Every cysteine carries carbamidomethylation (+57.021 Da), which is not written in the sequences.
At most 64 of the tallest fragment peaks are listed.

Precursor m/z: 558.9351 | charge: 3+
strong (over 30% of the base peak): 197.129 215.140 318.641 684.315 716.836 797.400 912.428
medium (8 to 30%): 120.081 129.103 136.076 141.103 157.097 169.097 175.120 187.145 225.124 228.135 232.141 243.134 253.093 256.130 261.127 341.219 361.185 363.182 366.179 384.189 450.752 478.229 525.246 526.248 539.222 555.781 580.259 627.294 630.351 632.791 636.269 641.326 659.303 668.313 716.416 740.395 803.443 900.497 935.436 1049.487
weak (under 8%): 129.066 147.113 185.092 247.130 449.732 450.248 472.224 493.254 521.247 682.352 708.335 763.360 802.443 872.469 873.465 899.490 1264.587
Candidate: ELPASQHDLGTYMGR
Confidence: 99%
Also possible: none
Chemical formula: C71H111N21O24S
Theoretical neutral mass: 1673.7832 Da
Bonds covered: 12 of 14
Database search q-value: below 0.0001
From protein: Sidoreflexin (FUG_LOCUS103828, A0A2H3FYF7)
Protein's organism: Gibberella zeae
Neutral mass: 1673.783 Da
Order not fixed by the main ion series: E1-L2, S5-Q6
Ion assignments: 175.120 -> y1 +R, 232.141 -> y2 +G, 363.182 -> y3 +M, 526.248 -> y4 +Y, 627.294 -> y5 +T, 684.315 -> y6 +G, 797.400 -> y7 +L, 912.428 -> y8 +D, 1049.487 -> y9 +H, 525.246 -> y9++, 1264.587 -> y11 +SQ, 632.791 -> y11++, 668.313 -> y12++ +A, 716.836 -> y13++ +P, 478.229 -> y13+++, 243.134 -> b2 +EL, 659.303 -> y12-H2O++, 225.124 -> b2-H2O, 215.140 -> a2, 141.103 -> int(PA-CO), 169.097 -> int(PA), 253.093 -> int(HD), 256.130 -> int(PAS), 366.179 -> int(HDL), 384.189 -> int(PASQ), 521.247 -> int(PASQH), 136.076 -> imm. Y

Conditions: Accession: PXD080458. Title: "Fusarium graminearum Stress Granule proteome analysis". Organism(s): Fusarium graminearum. Sample conditions: extract: stress granule-enriched fraction. The digest was prepared with trypsin. MS/MS acquired on Q Exactive.